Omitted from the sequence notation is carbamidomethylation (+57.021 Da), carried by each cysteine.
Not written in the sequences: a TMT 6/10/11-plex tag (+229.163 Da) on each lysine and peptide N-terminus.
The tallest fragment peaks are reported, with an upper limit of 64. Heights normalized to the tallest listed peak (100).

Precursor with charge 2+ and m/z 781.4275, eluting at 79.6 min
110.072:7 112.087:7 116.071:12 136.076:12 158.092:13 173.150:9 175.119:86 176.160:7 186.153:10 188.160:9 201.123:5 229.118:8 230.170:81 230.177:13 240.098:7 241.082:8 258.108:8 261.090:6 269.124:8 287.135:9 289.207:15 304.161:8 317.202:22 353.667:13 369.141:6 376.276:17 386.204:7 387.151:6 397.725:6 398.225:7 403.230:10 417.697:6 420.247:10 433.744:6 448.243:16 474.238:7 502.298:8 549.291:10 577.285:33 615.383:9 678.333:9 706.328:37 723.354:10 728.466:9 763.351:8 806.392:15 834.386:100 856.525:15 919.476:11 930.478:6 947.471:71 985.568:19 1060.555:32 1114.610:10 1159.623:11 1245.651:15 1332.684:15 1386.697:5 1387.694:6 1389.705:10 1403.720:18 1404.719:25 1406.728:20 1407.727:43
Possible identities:
#1 SMEEQLLVVER (99%)
Explained intensity: 70% | Bonds covered: 10 of 10 | From protein: Nucleolar protein 14 (NOP14, P78316) | Position in protein: 443-453 | Taxon: Homo sapiens | Stretches of unproven order: none
Marked peaks: 834.386 (b5) | 175.119 (y1) | 230.170 (tag ion) | 947.471 (b6) | 706.328 (b4) | 577.285 (b3) | 1060.555 (b7) | 317.202 (b1) | 985.568 (y8) | 448.243 (b2) | 856.525 (y7) | 1245.651 (y10) | 289.207 (a1) | 806.392 (a5) | 158.092 (y1-NH3) | 1159.623 (b8) | 919.476 (a6) | 420.247 (a2) | 549.291 (a3) | 403.230 (y3) | 1114.610 (y9) | 728.466 (y6) | 678.333 (a4) | 287.135 (y2-NH3) | 615.383 (y5) | 229.118 (int VE) | 502.298 (y4) | 304.161 (y2) | 258.108 (int EQ) | 240.098 (int EQ-H2O) | 112.087 (R-NH3 immonium) | 386.204 (y3-NH3) | 387.151 (int EEQ) | 369.141 (int EEQ-H2O) | 261.090 (int ME) | 201.123 (int VE-CO)

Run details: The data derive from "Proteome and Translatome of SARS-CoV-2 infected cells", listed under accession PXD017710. The sample comes from Homo sapiens. Recorded for this sample: run type: fraction series; material: cells; fraction: 2. Digested with trypsin. Fragmentation was carried out by HCD, with Q Exactive HF as the instrument.